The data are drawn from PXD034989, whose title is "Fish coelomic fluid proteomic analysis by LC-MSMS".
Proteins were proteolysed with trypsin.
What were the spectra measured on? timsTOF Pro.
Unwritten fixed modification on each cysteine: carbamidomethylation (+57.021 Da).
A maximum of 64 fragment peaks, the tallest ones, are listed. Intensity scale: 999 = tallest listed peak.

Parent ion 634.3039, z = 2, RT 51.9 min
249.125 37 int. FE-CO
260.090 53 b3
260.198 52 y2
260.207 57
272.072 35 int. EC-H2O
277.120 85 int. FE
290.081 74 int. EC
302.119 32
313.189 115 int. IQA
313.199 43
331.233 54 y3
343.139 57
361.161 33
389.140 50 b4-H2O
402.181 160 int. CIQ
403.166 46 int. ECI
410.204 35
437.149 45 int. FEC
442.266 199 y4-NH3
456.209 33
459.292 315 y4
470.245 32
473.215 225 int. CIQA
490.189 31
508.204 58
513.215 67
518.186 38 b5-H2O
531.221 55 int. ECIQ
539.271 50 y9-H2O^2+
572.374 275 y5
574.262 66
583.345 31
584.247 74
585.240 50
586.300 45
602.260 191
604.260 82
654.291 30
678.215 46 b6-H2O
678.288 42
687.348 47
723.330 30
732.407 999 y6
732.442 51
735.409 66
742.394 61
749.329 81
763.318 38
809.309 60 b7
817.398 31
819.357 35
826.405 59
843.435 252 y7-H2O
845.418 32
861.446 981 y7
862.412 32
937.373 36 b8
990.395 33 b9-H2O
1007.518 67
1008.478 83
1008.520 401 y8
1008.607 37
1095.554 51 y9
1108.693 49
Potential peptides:
* DGSFECIQAIK: firm
Modifications: only the fixed ones
Molecular formula: C54H86N14O19S
Calculated mass: 1266.5914 Da
Precursor mass error: +1.4 ppm
Cleavages seen: 8 of 10
Neutral mass: 1266.593 Da